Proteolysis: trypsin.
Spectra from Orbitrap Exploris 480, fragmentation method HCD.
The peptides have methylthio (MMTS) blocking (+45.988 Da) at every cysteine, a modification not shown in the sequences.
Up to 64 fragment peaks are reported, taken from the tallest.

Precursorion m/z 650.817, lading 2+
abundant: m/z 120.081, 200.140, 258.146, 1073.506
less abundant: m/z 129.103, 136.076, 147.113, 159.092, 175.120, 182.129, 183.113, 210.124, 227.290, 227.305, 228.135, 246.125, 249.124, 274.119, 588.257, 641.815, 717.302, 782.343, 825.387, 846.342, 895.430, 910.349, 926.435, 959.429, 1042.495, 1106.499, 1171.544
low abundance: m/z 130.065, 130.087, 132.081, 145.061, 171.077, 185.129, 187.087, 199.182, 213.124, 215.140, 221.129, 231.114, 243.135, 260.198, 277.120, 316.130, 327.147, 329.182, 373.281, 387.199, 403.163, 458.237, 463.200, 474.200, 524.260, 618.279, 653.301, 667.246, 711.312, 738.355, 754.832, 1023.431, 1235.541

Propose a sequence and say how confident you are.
{"QVFTSCTDLLK": "almost certain, 99%"}

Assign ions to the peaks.
imm(F) (120.081); y1-H2O (129.103); y1-NH3 (130.087); y1 (147.113); a2 (200.140); b2-H2O (210.124); b2 (228.135); y2 (260.198); y3 (373.281); b4-H2O (458.237); prec-H2O²⁺ (641.815); y6 (738.355); y7 (825.387); b8-H2O (910.349); y8 (926.435); b9-H2O (1023.431); y9 (1073.506)